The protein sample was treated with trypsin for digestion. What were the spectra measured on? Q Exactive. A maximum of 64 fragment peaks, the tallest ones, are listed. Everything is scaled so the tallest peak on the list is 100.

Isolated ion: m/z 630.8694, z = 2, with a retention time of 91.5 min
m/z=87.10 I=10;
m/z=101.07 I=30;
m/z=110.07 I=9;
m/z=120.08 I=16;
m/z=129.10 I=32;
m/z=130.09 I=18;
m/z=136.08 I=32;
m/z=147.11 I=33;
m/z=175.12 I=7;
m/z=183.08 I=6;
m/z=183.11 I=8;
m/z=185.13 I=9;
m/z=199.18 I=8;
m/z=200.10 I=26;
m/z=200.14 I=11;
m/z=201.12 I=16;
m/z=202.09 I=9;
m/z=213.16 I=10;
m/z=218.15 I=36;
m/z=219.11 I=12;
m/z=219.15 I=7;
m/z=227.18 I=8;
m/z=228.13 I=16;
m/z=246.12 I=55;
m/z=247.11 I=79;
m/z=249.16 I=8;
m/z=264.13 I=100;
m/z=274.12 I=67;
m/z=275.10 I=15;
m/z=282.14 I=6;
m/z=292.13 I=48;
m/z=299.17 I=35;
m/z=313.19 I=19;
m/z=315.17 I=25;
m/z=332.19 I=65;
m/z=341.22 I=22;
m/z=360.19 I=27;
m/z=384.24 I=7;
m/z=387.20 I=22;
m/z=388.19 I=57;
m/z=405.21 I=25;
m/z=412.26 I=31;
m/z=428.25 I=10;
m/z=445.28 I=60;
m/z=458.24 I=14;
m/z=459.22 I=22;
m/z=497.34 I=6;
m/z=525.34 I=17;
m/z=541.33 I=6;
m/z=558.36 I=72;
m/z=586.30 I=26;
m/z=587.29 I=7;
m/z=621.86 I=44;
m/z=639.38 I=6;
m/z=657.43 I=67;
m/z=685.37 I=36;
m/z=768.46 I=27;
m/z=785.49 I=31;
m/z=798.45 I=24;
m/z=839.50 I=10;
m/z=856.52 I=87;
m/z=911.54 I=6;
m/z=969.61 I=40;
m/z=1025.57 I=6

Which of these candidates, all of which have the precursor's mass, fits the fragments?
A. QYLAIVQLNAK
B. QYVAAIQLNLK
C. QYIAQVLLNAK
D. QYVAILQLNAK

QYIAQVLLNAK (C).

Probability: 99%
Peak identities: 147.11: y1 | 218.15: y2 | 332.19: y3 | 445.28: y4 | 558.36: y5 | 657.43: y6 | 785.49: y7 | 856.52: y8 | 969.61: y9 | 292.13: b2 | 405.21: b3 | 129.10: y1-H2O | 130.09: y1-NH3 | 200.14: y2-H2O | 201.12: y2-NH3 | 315.17: y3-NH3 | 428.25: y4-NH3 | 541.33: y5-NH3 | 768.46: y7-NH3 | 839.50: y8-NH3 | 274.12: b2-H2O | 275.10: b2-NH3 | 387.20: b3-H2O | 388.19: b3-NH3 | 458.24: b4-H2O | 459.22: b4-NH3 | 586.30: b5-H2O | 685.37: b6-H2O | 798.45: b7-H2O | 911.54: b8-H2O | 1025.57: b9-H2O | 101.07: a1 | 264.13: a2 | 621.86: p-H2O++ | 185.13: internal IA | 199.18: internal LL-CO | 200.10: internal AQ | 213.16: internal VL | 227.18: internal LL | 228.13: internal QV | 299.17: internal AQV | 313.19: internal IAQ | 341.22: internal QVL | 412.26: internal IAQV | 136.08: Imm-Y